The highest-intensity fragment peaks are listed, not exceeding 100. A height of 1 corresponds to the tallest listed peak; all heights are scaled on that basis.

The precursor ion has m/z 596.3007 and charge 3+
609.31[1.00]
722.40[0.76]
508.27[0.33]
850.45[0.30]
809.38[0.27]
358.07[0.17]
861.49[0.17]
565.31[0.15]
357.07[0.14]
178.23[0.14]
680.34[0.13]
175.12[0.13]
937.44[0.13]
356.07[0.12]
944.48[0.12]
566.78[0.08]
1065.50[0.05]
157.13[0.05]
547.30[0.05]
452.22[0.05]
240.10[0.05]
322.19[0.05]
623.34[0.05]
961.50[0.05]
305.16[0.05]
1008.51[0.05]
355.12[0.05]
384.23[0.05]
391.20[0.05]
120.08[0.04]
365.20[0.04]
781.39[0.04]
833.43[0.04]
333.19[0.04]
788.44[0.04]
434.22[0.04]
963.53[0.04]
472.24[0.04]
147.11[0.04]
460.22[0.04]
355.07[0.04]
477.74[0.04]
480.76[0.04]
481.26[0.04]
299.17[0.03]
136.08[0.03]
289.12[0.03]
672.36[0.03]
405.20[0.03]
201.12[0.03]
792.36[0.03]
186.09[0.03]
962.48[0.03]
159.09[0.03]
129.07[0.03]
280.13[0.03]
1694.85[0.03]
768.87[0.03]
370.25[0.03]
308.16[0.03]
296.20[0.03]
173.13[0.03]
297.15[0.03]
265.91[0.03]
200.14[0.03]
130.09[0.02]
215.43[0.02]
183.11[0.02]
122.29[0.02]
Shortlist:
  LNHSLN[Deamidated]EQQITWFR (confidence 99%)
Modifications: deamidation on N6
Chemical formula: C80H119N23O24
Explained intensity: 66%
Cleavages seen: 11 of 13
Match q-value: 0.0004
Residues the ladder does not order: L1-H3
Assigned peaks: 609.31: y_4; 722.40: y_5; 508.27: y_3; 850.45: y_6; 809.38: b_7; 565.31: b_5; 680.34: b_6; 175.12: y_1; 937.44: b_8; 1065.50: b_9; 547.30: b_5-H2O; 452.22: b_4; 322.19: y_2; 961.50: y_7-NH3; 305.16: y_4 2+; 120.08: F immonium; 365.20: b_3; 781.39: a_7; 833.43: y_6-NH3; 434.22: b_4-H2O; 460.22: b_8-H2O 2+; 480.76: y_7-H2O 2+; 405.20: b_7 2+; 201.12: SL internal; 792.36: b_7-NH3; 159.09: W immonium; 173.13: SL-CO internal; 200.14: a_2; 183.11: SL-H2O internal

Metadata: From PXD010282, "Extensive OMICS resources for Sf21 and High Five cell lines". The study covers Spodoptera frugiperda and Trichoplusia ni. The protein sample was treated with trypsin for digestion. Where isotope peaks gave a fragment's charge, it was converted to its singly charged m/z.